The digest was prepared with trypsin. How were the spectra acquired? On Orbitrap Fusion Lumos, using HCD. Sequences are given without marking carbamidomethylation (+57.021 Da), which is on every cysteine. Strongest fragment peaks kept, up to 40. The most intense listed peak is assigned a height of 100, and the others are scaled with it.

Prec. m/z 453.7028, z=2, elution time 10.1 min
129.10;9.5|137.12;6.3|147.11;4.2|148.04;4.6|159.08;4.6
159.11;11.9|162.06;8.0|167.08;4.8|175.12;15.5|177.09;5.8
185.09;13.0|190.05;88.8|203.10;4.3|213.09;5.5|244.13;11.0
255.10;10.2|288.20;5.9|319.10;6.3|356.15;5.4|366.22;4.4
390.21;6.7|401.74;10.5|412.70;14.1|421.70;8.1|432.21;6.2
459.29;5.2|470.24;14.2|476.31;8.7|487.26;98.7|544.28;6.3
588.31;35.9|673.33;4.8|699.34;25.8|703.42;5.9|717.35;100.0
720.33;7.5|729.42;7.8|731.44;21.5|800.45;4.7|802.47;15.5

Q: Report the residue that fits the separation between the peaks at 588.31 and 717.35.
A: A residue mass of 129.04, that of glutamate (E), matches the observed gap of 129.04.

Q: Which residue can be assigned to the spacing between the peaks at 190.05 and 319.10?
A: Between the peaks lies a gap of 129.05, matching glutamate (E), for which the residue mass is 129.04.

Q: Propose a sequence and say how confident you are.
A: [Acetyl]-M[Oxidation]ETPSQR
Probability correct: 99%

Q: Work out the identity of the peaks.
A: 162.06 is a1, 167.08 is internal-PS-18, 175.12 is y1, 185.09 is internal-PS, 190.05 is b1, 244.13 is y4(2+), 255.10 is b2-64, 319.10 is b2, 356.15 is b3-64, 390.21 is y3, 421.70 is precursor-64(2+), 470.24 is y4-17, 487.26 is y4, 588.31 is y5, 699.34 is y6-18, 717.35 is y6

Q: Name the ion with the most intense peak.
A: The m/z 717.35 peak is y6, meaning the last 6 residues (ETPSQR), charge 1+.

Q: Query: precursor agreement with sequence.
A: The error is -0.3 ppm, given a calculated m/z of 453.7029.

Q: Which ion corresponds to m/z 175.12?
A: At m/z 175.12 the ion is y1, which denotes the last residue (R), charge 1+.